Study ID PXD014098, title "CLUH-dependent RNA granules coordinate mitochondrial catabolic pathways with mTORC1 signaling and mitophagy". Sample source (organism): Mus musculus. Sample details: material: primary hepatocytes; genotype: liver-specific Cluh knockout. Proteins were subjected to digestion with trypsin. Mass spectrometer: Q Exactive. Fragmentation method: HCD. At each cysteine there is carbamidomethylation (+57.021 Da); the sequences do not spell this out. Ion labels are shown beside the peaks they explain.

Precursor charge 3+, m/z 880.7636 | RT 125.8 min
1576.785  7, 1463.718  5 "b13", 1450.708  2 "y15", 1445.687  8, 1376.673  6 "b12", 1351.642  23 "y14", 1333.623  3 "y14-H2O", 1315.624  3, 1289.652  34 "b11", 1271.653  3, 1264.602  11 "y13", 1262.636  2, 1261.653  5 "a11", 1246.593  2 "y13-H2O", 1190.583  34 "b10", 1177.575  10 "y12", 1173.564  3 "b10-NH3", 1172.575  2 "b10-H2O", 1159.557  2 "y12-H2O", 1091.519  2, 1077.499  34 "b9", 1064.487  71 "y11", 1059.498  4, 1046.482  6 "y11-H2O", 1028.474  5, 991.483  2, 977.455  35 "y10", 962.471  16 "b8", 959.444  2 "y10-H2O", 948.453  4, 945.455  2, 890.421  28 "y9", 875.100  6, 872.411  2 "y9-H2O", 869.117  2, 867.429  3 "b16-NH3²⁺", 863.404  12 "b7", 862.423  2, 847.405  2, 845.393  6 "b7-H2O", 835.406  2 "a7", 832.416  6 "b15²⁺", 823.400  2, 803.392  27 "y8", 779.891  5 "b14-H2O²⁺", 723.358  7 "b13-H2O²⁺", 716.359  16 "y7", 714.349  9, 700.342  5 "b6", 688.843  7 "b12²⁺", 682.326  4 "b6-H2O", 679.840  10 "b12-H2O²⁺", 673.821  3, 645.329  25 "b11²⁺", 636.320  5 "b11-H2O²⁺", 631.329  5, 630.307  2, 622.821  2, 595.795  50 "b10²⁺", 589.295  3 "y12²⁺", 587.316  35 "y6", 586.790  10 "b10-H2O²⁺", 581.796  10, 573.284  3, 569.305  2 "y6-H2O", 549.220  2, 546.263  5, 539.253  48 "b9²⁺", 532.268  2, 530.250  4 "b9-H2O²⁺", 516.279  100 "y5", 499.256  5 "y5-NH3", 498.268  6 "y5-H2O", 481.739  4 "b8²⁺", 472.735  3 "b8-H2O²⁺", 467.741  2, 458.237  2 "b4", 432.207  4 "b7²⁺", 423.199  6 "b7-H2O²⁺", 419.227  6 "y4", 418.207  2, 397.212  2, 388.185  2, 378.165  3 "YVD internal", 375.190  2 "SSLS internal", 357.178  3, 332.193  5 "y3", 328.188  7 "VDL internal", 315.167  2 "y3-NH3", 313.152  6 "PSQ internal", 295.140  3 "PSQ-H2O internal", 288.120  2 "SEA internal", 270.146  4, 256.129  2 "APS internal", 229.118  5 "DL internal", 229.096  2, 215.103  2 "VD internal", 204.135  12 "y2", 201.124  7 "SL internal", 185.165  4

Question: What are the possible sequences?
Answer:
- ETARQNYVDLVSSLSSSSEAPSQGK (prob. 99%)

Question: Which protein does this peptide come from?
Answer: Enoyl-CoA delta isomerase 2 (Eci2, Q9WUR2), residues 103 to 127.

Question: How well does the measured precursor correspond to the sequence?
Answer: A theoretical m/z of 880.7631 puts the error at +0.6 ppm.

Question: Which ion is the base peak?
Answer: You are looking at y5 at m/z 516.279, which corresponds to the last 5 residues (PSQGK), charge 1+.

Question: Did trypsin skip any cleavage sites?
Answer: Missed cleavages: 1; C-terminal to R4.